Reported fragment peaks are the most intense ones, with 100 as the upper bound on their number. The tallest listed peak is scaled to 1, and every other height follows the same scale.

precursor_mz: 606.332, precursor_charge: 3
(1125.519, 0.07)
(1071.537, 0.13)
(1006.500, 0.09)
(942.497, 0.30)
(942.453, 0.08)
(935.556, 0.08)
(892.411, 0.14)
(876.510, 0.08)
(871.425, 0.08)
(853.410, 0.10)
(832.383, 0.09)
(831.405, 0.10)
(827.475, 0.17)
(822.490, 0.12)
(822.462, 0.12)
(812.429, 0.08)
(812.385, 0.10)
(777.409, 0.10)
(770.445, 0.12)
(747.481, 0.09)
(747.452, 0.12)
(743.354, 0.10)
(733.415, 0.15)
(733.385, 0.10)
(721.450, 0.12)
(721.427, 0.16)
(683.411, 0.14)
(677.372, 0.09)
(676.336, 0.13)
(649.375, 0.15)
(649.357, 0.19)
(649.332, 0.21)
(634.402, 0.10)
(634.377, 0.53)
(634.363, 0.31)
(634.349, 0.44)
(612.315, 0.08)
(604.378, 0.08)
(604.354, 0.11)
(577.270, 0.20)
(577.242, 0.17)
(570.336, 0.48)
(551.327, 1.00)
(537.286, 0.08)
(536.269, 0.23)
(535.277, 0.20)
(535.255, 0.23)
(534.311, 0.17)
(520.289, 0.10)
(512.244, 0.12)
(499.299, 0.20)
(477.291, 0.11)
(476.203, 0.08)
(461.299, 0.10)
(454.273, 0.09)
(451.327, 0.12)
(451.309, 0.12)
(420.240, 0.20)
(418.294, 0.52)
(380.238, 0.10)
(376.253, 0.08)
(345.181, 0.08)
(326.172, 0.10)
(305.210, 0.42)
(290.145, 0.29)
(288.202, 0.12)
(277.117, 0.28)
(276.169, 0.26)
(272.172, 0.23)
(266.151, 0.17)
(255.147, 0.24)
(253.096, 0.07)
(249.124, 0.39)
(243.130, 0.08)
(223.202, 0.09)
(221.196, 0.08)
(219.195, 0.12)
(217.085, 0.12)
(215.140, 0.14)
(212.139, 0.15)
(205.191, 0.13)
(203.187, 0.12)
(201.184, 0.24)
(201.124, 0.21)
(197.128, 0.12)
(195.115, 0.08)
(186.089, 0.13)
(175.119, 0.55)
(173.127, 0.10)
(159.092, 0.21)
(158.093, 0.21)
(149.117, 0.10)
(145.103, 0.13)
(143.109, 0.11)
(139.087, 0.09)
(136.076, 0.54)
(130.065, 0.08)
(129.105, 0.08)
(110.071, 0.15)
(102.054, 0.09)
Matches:
#1 [+304.2054]-ITDIENGSLANIPR 90%
Cleavages seen: 11 of 13 | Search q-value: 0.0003 | Organism: Felis catus | Neutral mass: 1815.974 Da | Residues whose order the peaks leave open: T2-D3, N11-I12
Annotated peaks: 175.12 [y1], 634.38 [b3], 418.29 [b1], 570.34 [y5], 305.21 [intact tag], 255.15 [y2-NH3], 272.17 [y2], 158.09 [y1-NH3], 499.30 [y4], 827.48 [y8], 683.41 [y6], 747.45 [b4], 770.45 [y7], 102.05 [E immonium], 876.51 [b5]

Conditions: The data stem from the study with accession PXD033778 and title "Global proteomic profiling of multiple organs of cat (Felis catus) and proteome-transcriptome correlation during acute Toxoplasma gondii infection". Sample origin: Felis catus. Protein digestion was performed with trypsin. Acquisition instrument: TripleTOF 5600.